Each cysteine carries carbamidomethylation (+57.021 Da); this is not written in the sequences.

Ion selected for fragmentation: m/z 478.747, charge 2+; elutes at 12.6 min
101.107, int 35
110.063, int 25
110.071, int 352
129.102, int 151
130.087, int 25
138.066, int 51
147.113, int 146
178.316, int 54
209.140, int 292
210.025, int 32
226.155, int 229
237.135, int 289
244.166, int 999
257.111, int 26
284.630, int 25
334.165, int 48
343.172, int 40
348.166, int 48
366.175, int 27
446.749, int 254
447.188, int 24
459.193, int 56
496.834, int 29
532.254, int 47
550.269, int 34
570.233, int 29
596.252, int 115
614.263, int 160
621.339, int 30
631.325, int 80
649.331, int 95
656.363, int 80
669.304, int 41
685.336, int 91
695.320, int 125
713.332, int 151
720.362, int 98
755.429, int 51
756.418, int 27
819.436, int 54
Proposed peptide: HVEM(ox)TVPK
Est. probability: 0.99
Elemental formula: C41H69N11O13S
Calculated monoisotopic mass: 955.4797 Da
Protein: Tyrosine-protein kinase BAZ1B (XELAEV_18011800mg, A0A974DMJ9)
Residues: 946-953
Species: Xenopus laevis
Annotated peaks: 101.107 (imm K), 110.071 (imm H), 129.102 (y1-18), 130.087 (y1-17), 147.113 (y1), 209.140 (a2), 226.155 (y2-18), 237.135 (b2), 244.166 (y2), 257.111 (b4(2+)), 348.166 (b3-18), 366.175 (b3), 446.749 (parent-64(2+)), 596.252 (b5-18), 614.263 (b5), 649.331 (b6-64), 656.363 (y6-64), 685.336 (a6), 695.320 (b6-18), 713.332 (b6), 720.362 (y6), 755.429 (y7-64), 819.436 (y7)

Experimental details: This sample is of Xenopus laevis origin. Experimental condition: material: egg extract replicating chromatin; fraction: band 04. Proteolytic enzyme: trypsin. Analysis was carried out on Orbitrap Fusion Lumos.